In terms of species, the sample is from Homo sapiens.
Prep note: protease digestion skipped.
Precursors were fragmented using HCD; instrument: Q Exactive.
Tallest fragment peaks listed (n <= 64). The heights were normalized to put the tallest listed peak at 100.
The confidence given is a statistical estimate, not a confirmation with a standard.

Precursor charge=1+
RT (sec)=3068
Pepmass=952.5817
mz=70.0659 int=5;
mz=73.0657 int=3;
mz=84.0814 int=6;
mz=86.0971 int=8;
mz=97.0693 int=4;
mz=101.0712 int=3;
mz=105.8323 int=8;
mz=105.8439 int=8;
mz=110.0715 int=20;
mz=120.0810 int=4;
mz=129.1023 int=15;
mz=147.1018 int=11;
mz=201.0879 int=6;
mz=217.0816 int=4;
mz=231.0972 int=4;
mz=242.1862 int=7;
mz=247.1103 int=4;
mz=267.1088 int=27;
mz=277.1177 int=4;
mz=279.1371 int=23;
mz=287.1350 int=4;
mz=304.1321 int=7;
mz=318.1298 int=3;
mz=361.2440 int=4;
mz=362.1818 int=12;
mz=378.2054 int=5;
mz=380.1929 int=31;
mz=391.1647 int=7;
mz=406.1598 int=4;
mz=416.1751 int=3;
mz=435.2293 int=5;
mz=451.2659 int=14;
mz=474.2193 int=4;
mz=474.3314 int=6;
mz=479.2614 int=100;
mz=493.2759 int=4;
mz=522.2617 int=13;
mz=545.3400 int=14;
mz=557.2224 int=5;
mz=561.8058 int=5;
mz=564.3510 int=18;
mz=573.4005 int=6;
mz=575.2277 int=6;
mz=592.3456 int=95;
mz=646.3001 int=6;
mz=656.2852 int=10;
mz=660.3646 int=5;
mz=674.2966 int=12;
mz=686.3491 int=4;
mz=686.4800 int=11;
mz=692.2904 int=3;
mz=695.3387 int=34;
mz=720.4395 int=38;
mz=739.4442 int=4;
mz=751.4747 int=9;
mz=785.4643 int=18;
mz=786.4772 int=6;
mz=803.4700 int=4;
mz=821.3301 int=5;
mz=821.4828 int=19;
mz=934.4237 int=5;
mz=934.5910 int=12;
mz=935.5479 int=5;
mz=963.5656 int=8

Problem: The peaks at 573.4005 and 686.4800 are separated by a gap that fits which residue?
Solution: Peak-to-peak difference 113.0795; matches leucine or isoleucine (L/I), residue mass 113.0841.

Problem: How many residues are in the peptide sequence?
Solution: 8 amino acid residues.

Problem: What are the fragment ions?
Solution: 84.0814 = imm(K-NH3), 86.0971 = imm(L/I), 110.0715 = imm(H), 242.1862 = internal IK, 267.1088 = b2, 361.2440 = y3, 380.1929 = b3, 451.2659 = a4, 474.3314 = y4, 479.2614 = b4, 564.3510 = a5, 573.4005 = y5, 592.3456 = b5, 686.4800 = y6, 720.4395 = b6, 803.4700 = b7-H2O, 821.4828 = b7, 935.5479 = prec-NH3

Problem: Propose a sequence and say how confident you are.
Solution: HELVIKTL (confidence 99%)
Another precursor seems to contribute: AETESGVM[+15.9949]L/1 at m/z 952.43, with 201.0879 = b2, 279.1371 = y2, 378.2054 = y3, 435.2293 = y4, 522.2617 = y5, 575.2277 = b6, 674.2966 = b7, 821.3301 = b8